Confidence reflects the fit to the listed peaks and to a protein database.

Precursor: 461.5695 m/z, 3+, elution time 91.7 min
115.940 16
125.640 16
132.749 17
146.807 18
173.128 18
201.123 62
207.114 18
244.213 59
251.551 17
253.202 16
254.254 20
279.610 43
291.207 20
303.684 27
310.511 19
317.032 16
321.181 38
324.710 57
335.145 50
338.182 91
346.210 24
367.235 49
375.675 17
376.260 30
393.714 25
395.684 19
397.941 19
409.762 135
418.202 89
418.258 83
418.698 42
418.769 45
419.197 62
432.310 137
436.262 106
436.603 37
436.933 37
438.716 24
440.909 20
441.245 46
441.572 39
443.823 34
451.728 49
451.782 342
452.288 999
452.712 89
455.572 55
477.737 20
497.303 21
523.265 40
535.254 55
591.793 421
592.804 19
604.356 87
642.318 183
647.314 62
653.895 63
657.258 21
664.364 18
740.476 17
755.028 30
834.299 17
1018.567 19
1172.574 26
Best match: VTLDFPKEDYR
ID confidence: 0.98
Chemical formula: C63H95N15O20; Precursor mass error: -0.8 ppm; Explained intensity: 20%; Bond coverage: 5 of 10; From protein: Serine/threonine-protein kinase TAO3 (TAOK3, Q9H2K8); Position in protein: 888-898; Residues whose order the peaks leave open: F5-D9, Y10-R11
Labelled peaks: {"338.182": "y2", "477.737": "y7^2+", "535.254": "y8^2+", "591.793": "y9^2+", "642.318": "y10^2+", "201.123": "b2", "523.265": "b9^2+", "173.128": "a2"}

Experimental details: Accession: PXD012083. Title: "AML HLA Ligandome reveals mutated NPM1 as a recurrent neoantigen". The sample is from Homo sapiens. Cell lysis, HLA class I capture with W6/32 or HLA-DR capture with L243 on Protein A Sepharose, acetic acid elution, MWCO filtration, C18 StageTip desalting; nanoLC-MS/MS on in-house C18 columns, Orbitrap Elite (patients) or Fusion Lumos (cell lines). Conditions of this sample: material: peripheral blood mononuclear cells; clinical group: acute myeloid leukemia; extract: HLA-bound peptides (immunoprecipitation). Take into account that no protease digestion was applied to these peptides. The technique used to fragment the peptides was CID.